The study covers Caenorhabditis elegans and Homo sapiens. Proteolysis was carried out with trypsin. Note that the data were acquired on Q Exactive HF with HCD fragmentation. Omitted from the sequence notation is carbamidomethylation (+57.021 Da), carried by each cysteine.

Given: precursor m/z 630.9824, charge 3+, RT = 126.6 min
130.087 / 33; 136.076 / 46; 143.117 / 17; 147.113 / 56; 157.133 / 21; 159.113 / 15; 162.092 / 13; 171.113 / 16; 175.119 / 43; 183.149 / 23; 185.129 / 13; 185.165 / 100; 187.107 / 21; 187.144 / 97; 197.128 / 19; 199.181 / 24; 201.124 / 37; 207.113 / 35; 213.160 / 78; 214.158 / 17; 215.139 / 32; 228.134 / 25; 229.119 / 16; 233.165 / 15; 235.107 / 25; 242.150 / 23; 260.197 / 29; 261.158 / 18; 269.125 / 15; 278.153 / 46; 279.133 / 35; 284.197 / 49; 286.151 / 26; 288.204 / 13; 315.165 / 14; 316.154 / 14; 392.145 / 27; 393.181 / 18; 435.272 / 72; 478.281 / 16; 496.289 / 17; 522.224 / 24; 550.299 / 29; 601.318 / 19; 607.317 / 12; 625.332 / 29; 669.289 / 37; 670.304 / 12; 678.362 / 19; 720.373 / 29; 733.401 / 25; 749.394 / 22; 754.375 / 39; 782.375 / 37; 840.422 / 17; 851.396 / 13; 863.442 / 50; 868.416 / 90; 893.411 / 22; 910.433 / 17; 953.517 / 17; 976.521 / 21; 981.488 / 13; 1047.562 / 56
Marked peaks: y(1) (147.113) | y(2) (278.153) | y(3) (393.181) | y(4) (522.224) | y(5) (669.289) | y(6) (782.375) | y(7) (910.433) | b(2) (286.151) | b(4) (496.289) | b(5) (625.332) | b(6) (754.375) | b(7) (868.416) | b(8) (981.488) | y(1)-NH3 (130.087) | y(7)-NH3 (893.411) | b(2)-NH3 (269.125) | b(4)-H2O (478.281) | b(5)-H2O (607.317) | b(7)-NH3 (851.396) | a(7) (840.422) | int(FED) (392.145)
Interpretation: ERPIEENIQLFEDMK
Assignment confidence: high
Calculated monoisotopic mass: 1889.9193 Da; Precursor error: +3.2 ppm; Matched intensity: 32%; Bonds covered: 12 of 14; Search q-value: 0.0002; Species: Caenorhabditis elegans; Residues the ladder does not order: E1-R2, P3-I4